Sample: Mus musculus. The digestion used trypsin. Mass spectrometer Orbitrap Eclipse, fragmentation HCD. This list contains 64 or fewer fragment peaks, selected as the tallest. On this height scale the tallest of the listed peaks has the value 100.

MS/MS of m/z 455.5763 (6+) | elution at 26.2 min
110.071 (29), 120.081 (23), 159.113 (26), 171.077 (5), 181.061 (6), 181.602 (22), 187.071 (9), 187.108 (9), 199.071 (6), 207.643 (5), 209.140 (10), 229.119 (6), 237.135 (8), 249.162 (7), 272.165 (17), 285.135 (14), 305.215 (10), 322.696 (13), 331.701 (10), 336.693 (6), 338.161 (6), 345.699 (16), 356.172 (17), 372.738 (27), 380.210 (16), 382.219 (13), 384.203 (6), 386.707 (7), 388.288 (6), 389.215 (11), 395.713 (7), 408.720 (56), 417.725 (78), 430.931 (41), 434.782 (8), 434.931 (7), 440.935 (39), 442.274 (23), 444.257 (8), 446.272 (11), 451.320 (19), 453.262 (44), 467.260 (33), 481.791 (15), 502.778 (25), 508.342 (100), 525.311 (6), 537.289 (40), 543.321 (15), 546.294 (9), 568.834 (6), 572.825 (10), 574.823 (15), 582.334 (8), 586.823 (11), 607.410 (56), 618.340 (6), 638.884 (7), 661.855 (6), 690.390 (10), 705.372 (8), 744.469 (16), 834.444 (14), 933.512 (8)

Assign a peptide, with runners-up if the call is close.
1. (+304.21)-HTFSGVASVESSSGEAFHVGK(+304.21) | 99%

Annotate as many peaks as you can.
110.07 [Imm-H], 120.08 [Imm-F], 159.11 [int(SV-28)], 187.07 [int(GE)], 187.11 [int(SV)], 209.14 [int(HV-28)], 229.12 [int(VE)], 237.14 [int(HV)], 272.17 [b2^2], 285.14 [int(FH)], 305.22 [intact tag], 336.69 [b3-18^2], 345.70 [b3^2], 356.17 [int(AFH)], 372.74 [y4^2], 380.21 [b4-18^2], 384.20 [int(FHV)], 389.22 [b4^2], 408.72 [b5-18^2], 417.73 [b5^2], 442.27 [b1], 446.27 [y5^2], 451.32 [y1], 467.26 [b6^2], 481.79 [y6^2], 502.78 [b7^2], 508.34 [y2], 525.31 [b2-18], 537.29 [b8-18^2], 543.32 [b2], 546.29 [b8^2], 574.82 [y8^2], 586.82 [b9-18^2], 607.41 [y3], 618.34 [y9^2], 661.86 [y10^2], 690.39 [b3], 705.37 [y11^2], 744.47 [y4], 834.44 [b5], 933.51 [b6]

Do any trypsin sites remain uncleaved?
Zero.

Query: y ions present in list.
y1, y2, y3, y4, y5, y6, y8, y9, y10 and y11.

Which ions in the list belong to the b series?
b1, b2, b3, b4, b5, b6, b7 and b8.